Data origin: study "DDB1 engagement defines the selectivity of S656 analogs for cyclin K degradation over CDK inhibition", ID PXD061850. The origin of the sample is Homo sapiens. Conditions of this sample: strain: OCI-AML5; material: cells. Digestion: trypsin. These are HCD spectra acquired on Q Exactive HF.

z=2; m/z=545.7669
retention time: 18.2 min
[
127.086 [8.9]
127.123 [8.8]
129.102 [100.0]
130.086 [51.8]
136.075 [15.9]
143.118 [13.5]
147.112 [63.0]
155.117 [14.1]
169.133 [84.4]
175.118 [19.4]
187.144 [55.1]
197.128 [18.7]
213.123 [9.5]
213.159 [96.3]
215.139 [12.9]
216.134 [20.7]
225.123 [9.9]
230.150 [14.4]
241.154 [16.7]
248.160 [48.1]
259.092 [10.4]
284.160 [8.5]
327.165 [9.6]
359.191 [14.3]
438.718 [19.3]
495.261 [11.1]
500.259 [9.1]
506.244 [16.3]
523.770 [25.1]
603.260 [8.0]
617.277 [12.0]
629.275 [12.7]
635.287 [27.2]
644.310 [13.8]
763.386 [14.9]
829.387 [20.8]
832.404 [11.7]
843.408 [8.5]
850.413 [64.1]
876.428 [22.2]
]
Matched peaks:
y1 +K 147.112
y7 876.428
y7²⁺ 438.718
b7 829.387
y1-H2O 129.102
y1-NH3 130.086
b5-H2O²⁺ 284.160
Candidate sequences:
* (+26)-TSLKEDEDK: 30%
* other: 70%
Measured neutral mass: 1089.519 Da